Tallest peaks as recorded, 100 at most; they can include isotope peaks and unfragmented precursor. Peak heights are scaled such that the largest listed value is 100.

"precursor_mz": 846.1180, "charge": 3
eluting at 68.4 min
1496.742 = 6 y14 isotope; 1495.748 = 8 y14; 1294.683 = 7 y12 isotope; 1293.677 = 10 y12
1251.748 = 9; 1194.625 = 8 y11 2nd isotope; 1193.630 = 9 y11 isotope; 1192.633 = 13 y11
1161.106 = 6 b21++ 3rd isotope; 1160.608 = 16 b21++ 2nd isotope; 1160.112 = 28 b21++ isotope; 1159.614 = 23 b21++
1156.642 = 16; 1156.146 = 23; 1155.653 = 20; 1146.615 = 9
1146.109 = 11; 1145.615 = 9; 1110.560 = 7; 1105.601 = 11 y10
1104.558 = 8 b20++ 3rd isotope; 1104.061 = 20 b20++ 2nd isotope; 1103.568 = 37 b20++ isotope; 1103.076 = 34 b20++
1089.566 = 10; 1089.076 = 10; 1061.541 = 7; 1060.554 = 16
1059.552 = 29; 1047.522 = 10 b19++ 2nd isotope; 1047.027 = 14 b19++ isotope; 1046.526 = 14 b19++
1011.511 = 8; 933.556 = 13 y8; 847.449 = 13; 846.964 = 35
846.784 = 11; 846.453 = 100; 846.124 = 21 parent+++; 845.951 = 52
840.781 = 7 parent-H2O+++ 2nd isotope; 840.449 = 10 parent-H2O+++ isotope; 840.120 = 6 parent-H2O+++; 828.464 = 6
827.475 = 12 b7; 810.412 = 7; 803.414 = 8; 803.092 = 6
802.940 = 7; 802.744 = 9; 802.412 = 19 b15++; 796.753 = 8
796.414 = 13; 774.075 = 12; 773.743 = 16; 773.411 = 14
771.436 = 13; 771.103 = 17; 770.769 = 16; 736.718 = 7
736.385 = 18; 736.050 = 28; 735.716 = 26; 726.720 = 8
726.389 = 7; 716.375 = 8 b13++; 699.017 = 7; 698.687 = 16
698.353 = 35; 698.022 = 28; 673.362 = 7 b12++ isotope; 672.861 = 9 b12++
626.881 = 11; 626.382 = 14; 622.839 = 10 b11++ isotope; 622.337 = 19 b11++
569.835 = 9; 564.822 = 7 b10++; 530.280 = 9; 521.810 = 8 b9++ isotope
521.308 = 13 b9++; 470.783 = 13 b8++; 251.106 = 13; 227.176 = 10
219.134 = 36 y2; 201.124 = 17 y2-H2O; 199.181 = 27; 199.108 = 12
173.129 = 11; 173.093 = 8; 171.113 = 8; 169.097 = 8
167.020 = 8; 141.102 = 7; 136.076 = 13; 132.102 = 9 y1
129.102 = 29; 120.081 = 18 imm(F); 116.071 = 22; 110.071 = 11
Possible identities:
- KRDLAKDITSDTSGDFRNALLSL, firm, 99%
Modifications: none | Chemical formula: C108H182N32O38 | Theoretical neutral mass: 2535.3293 Da | Error: +1.1 ppm | Intensity explained: 36% | Backbone bonds with an ion: 12 of 22 | Species: Homo sapiens

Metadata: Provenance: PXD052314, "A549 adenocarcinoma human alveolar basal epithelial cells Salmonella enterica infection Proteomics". The study's record names Escherichia coli and Homo sapiens. Sample conditions: strain: A549; material: cells. Digestion: none; peptides measured without protease treatment. The fragmentation method was HCD, and the measurements were made on Orbitrap Exploris 480.